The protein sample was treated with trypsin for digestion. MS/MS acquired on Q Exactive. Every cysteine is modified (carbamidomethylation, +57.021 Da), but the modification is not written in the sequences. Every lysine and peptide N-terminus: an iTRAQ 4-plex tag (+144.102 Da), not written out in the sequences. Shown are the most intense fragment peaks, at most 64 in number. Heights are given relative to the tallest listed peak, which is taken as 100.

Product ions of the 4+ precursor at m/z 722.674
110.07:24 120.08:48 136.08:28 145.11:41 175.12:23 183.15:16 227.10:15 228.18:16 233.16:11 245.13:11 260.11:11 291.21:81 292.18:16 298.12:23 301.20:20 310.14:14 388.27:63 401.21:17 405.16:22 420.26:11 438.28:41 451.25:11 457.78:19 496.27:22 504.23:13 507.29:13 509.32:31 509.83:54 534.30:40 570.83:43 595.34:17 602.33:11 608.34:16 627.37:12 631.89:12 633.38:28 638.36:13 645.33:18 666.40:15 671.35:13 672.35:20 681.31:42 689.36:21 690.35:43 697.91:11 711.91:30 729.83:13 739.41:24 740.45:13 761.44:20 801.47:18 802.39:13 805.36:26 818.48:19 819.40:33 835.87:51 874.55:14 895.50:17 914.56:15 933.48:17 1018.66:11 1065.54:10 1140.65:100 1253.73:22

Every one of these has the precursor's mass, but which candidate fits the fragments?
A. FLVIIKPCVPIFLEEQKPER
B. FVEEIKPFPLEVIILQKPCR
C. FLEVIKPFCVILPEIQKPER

C, FLEVIKPFCVILPEIQKPER. Matches (b and y ions) = 4 for A, 2 for B and 17 for C.

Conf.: near certain, 99%
Labelled peaks:
1140.65	y(8)
509.83	b(6)^2
120.08	Imm-F
570.83	y(8)^2
145.11	whole tag
534.30	b(3)
711.91	b(9)^2
633.38	b(4)
175.12	y(1)
405.16	int PFC
1253.73	y(9)
761.44	b(10)^2
457.78	y(6)^2
801.47	y(5)
401.21	y(3)
292.18	b(1)
914.56	y(6)
504.23	int PFCV
740.45	int PEIQK
627.37	y(9)^2
631.89	b(8)^2
1018.66	b(6)